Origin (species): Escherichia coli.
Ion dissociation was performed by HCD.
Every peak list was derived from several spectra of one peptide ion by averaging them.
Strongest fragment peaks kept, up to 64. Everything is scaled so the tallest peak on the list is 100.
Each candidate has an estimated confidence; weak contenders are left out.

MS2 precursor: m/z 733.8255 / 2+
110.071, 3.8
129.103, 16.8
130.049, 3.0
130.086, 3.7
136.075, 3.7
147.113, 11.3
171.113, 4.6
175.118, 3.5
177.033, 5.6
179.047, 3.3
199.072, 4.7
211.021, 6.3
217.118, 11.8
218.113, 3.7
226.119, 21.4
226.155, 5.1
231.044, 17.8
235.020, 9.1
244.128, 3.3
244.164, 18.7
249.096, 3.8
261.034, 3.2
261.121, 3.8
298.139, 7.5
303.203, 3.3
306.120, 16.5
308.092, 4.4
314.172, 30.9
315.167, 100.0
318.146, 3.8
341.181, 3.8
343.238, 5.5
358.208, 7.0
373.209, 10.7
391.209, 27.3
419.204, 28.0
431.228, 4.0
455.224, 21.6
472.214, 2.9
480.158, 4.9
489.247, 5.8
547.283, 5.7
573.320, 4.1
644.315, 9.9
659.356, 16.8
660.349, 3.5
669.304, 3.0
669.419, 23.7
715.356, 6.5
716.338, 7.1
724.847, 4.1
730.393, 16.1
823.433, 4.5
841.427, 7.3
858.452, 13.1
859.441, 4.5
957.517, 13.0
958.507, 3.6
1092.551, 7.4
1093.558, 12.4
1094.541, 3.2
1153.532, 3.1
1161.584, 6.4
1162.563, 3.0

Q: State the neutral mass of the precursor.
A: Subtract 1.00728 from the m/z and multiply the result by 2: 1465.636 Da.

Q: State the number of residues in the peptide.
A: Length: 11 residues.

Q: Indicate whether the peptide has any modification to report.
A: Yes, namely glutathionylation on C1.

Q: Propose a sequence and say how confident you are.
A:
1) C(gsh)TVQAGLMNPK: 99%

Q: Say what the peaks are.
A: 147.113 is y1, 244.164 is y2, 358.208 is y3, 489.247 is y4, 659.356 is y6, 730.393 is y7, 858.452 is y8, 957.517 is y9, 129.103 is y1-H2O, 130.086 is y1-NH3, 226.155 is y2-H2O, 341.181 is y3-NH3, 841.427 is y8-NH3, 660.349 is y6 13C, 859.441 is y8 13C, 958.507 is y9 13C

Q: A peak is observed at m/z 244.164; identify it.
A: Ion: y2. m/z: 244.164. Corresponds to the last 2 residues (PK), charge 1+.

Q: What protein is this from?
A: RutC family protein YoaB (yoaB, P0AEB7), residues 93 to 103.

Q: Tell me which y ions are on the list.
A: y1, y2, y3, y4, y6, y7, y8 and y9.